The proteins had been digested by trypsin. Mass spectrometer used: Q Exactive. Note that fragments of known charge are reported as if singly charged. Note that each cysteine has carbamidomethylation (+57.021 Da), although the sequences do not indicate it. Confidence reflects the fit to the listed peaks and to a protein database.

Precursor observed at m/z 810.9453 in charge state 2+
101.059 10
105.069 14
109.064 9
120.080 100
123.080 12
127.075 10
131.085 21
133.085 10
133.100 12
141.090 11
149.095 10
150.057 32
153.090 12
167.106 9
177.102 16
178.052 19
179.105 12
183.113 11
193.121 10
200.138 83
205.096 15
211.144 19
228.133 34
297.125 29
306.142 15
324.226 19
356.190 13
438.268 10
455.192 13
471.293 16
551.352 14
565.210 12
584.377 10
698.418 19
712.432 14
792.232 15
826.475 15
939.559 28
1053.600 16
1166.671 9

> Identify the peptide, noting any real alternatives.
NIPLLFLQNITGFM
ID confidence: near certain, 99%
Also possible: none

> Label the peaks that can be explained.
* 120.080 = imm(F)
* 150.057 = y1
* 177.102 = internal GF-CO
* 200.138 = a2
* 205.096 = internal GF
* 211.144 = internal IP
* 228.133 = b2
* 297.125 = y2
* 306.142 = internal TGF
* 324.226 = internal IPL
* 356.190 = internal LQN
* 438.268 = b4
* 455.192 = y4
* 471.293 = internal PLLF
* 551.352 = b5
* 584.377 = internal PLLFL
* 698.418 = b6
* 712.432 = internal PLLFLQ
* 939.559 = b8
* 1053.600 = b9